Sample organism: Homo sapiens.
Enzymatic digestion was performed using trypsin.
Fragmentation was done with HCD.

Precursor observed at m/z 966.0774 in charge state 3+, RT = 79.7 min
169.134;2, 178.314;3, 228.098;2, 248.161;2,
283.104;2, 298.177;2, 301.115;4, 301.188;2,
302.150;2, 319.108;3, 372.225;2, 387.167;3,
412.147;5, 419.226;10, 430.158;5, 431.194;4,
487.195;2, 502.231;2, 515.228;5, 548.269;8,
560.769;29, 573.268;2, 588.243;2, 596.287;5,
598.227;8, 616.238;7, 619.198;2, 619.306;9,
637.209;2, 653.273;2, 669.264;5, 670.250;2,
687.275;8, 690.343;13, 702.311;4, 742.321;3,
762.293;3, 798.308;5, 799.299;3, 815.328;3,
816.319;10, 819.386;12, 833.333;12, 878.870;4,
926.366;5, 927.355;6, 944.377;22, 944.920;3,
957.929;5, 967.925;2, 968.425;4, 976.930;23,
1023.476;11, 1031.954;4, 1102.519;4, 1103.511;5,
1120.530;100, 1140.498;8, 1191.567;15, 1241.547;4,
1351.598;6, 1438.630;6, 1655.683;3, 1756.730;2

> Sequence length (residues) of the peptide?
A total of 27 residues.

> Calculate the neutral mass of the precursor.
Neutral mass = 3 × (m/z − 1.00728) = 2895.210 Da.

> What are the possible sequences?
EDGQWAEQPVTGC(cam)SC(cam)APGFEAAEGNTK
Confidence in the match: 99%

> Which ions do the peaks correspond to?
1120.530: y11, 560.769: y11^2, 976.930: y19^2, 944.377: b8, 1191.567: y12, 690.343: y7, 819.386: y8, 1023.476: y10, 419.226: y4, 816.319: b7, 619.306: y6, 687.275: b6, 548.269: y5, 1140.498: b10, 598.227: b5-H2O, 616.238: b5, 1438.630: y14, 1351.598: y13, 927.355: b8-NH3, 430.158: b4, 515.228: int. QWAE, 669.264: b6-H2O, 798.308: b7-H2O, 926.366: b8-H2O, 412.147: b4-H2O, 596.287: y12^2, 1103.511: y11-NH3, 1102.519: y11-H2O, 301.115: int. DGQ, 431.194: int. PGFE, 1031.954: y20-H2O^2, 878.870: y17^2, 1241.547: b11, 968.425: y19-NH3^2, 319.108: int. TGC(cam), 1655.683: y16, 387.167: int. WAE, 799.299: b7-NH3, 1756.730: y17, 298.177: int. PVT, 588.243: a5, 670.250: b6-NH3, 502.231: int. PGFEA, 967.925: y19-H2O^2, 248.161: y2, 302.150: int. PGF, 487.195: int. DGQW, 573.268: int. PGFEAA